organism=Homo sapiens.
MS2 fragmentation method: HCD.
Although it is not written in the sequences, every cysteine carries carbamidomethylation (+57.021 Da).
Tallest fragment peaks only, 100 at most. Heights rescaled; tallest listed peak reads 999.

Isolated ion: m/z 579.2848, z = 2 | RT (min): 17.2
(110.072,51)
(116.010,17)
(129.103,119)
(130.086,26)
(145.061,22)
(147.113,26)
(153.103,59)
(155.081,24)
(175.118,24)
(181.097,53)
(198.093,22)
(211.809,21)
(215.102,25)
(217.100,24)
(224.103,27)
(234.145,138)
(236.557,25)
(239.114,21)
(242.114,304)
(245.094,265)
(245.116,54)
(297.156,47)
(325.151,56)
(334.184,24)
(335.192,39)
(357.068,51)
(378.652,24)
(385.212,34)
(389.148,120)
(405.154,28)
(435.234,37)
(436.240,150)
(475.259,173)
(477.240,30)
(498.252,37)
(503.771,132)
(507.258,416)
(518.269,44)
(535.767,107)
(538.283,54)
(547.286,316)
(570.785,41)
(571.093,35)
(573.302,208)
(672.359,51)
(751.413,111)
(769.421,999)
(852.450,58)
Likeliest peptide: SGPM(ox)PVHTTSK (very strong)
Modifications: oxidation on M4
Formula: C48H80N14O17S
Error: +0.3 ppm
Order not shown by the fragments: none
Identified fragments: 769.421 y7 | 507.258 y9++ | 547.286 prec-CH4SO++ | 242.114 b3 | 245.094 PM(ox) internal | 573.302 y5 | 475.259 y9-CH4SO++ | 436.240 y4 | 234.145 y2 | 503.771 y10-CH4SO++ | 389.148 b4 | 129.103 y1-H2O | 751.413 y7-H2O | 535.767 y10++ | 325.151 b4-CH4SO | 672.359 y6 | 110.072 imm H | 335.192 y3 | 435.234 PVHT internal | 498.252 y9-H2O++ | 385.212 y7++ | 224.103 b3-H2O | 130.086 y1-NH3 | 147.113 y1 | 155.081 GP internal | 217.100 PM(ox)-CO internal | 145.061 b2 | 239.114 HT internal